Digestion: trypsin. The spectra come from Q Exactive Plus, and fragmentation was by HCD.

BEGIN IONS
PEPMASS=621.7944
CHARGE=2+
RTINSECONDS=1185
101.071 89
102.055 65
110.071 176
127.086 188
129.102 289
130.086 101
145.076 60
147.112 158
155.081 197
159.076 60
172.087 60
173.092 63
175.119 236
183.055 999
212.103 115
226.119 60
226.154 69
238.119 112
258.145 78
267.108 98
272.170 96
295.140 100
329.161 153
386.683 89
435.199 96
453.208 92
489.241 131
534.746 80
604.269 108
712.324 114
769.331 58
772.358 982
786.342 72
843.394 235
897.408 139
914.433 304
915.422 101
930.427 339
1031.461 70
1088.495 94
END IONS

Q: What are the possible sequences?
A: GPGTSAPGEGQER (probable)

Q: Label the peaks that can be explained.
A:
772.36 → y7+
930.43 → y9+
175.12 → y1+
843.39 → y8+
155.08 → b2+
127.09 → a2+
489.24 → y4+
212.10 → b3+
295.14 → b4-H2O+
1088.50 → y11+
453.21 → b6-H2O+
101.07 → imm. Q
386.68 → y7++
102.06 → imm. E
159.08 → GT internal
226.12 → APG internal

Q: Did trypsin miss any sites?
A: Zero.

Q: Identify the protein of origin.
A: Serine/threonine-protein kinase PINK1, mitochondrial (PINK1, Q9BXM7), residues 195 to 207.